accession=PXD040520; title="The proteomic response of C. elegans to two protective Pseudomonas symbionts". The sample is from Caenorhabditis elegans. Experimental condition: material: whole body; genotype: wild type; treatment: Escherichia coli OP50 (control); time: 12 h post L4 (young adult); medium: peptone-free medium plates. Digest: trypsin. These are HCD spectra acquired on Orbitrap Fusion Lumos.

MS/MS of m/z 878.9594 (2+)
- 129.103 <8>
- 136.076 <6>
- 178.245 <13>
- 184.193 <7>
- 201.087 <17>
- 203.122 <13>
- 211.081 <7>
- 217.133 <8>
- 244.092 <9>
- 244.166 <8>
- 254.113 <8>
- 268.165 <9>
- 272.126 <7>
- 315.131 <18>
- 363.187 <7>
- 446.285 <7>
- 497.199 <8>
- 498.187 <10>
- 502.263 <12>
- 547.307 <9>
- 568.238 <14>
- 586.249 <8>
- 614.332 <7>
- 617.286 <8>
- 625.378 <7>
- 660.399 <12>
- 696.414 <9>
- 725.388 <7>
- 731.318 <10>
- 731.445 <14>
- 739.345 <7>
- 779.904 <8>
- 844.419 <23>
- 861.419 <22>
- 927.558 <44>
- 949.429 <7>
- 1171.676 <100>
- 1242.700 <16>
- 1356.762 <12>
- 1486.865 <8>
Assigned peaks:
y3 +DTK 363.187
y5 +AL 547.307
y6 +I 660.399
y9 +PVA 927.558
y11 +PF 1171.676
y12 +A 1242.700
y13 +N 1356.762
b2 +EA 201.087
b3 +A 272.126
b6 +ENA 586.249
y1-H2O 129.103
b3-H2O 254.113
b5-H2O 497.199
b5-NH3 498.187
b6-H2O 568.238
int. EN 244.092
int. PVA 268.165
int. AEN 315.131
int. PFPVAI 625.378
Peptide call: EAAENAPFPVAIALDTK
Conf.: 0.99
Modified residues: none
Theoretical neutral mass: 1755.9043 Da
Share of listed intensity explained: 60%
Backbone bonds with an ion: 9 of 16
Source protein: Pyruvate kinase (pyk-2, Q23539)
Location: 84-100
Protein's organism: Caenorhabditis elegans
Measured neutral mass: 1755.904 Da